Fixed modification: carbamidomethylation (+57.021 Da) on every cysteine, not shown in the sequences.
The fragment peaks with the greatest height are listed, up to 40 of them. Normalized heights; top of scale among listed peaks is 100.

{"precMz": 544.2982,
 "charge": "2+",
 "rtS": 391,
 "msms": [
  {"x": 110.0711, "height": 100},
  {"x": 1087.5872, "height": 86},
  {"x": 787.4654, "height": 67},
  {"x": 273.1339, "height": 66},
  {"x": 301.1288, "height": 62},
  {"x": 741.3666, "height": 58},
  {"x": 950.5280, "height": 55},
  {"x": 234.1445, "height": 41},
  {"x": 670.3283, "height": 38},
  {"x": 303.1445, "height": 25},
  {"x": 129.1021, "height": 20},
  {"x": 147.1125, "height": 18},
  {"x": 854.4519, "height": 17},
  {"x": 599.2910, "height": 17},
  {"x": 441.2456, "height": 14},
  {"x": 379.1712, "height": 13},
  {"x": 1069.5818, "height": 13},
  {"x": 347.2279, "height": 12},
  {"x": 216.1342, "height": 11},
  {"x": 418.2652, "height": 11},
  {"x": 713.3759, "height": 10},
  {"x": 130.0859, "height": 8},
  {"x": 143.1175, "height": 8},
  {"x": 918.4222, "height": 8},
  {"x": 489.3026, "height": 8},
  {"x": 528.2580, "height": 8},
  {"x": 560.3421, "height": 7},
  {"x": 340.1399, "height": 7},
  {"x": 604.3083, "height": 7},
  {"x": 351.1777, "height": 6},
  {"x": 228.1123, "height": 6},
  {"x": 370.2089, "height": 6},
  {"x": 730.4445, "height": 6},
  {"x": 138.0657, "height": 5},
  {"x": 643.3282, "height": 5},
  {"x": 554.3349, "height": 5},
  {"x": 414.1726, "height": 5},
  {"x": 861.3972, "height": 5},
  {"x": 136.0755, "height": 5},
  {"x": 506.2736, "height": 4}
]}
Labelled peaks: 147.11 is y1 +K; 234.14 is y2 +S; 347.23 is y3 +L; 418.27 is y4 +A; 489.30 is y5 +A; 560.34 is y6 +A; 730.44 is y8 +GL; 787.47 is y9 +G; 950.53 is y10 +Y; 301.13 is b2 +HY; 528.26 is b5 +GGL; 599.29 is b6 +A; 670.33 is b7 +A; 741.37 is b8 +A; 854.45 is b9 +L; 129.10 is y1-H2O; 130.09 is y1-NH3; 216.13 is y2-H2O; 340.14 is b3-H2O; 273.13 is a2; 713.38 is a8; 1087.59 is precursor; 110.07 is Imm-H; 136.08 is Imm-Y
Candidates, best first:
* HYGGLAAALSK [high]
Modified residues: none; Chemical formula: C49H78N14O14; Bond coverage: 9 of 10; Neutral mass: 1086.582 Da; Order taken from the database: G4-L5

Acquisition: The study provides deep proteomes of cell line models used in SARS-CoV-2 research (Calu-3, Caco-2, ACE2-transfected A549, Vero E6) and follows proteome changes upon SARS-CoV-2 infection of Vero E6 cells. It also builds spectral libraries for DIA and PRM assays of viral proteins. Conditions of this sample: material: cells. The proteins were cleaved with trypsin. The instrument in this experiment was Orbitrap Fusion Lumos.